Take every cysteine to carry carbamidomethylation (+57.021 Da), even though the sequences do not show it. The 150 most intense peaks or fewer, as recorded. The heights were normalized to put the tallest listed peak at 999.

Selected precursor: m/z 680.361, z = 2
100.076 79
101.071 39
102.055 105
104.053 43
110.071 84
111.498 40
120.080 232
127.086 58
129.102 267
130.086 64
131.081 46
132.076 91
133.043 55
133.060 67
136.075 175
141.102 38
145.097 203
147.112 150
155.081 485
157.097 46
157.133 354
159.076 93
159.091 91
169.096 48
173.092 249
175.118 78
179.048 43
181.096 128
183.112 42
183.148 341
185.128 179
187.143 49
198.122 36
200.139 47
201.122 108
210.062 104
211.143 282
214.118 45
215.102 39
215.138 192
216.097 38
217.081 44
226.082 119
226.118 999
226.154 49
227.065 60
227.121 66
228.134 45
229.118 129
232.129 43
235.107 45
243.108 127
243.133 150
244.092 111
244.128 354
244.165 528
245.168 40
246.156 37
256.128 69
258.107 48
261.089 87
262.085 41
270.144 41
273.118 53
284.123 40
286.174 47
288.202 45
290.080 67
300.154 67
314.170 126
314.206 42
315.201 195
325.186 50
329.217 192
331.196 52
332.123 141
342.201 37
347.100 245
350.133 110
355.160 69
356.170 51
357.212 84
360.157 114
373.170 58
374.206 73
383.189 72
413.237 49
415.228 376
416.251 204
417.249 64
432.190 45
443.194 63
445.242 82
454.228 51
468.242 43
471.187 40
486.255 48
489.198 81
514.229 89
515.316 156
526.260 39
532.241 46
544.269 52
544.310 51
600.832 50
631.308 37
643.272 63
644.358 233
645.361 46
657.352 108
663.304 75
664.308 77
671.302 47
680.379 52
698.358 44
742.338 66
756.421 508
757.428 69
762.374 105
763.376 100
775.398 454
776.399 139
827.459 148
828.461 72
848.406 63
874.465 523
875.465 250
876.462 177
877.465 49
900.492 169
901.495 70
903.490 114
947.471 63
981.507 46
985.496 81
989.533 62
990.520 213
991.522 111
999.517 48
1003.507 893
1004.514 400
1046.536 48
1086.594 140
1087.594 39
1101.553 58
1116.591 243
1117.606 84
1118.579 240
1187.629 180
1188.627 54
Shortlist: not identified
Precursor neutral mass: 1358.707 Da

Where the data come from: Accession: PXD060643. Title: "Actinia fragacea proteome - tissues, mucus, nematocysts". Species: Actinia fragacea. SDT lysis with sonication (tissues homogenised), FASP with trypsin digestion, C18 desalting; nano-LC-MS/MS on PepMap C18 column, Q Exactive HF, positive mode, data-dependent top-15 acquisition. Sample details: extract: SDT buffer protein extract, trypsin digest. The digesting enzyme was trypsin. Precursors were fragmented using HCD; instrument: Q Exactive HF.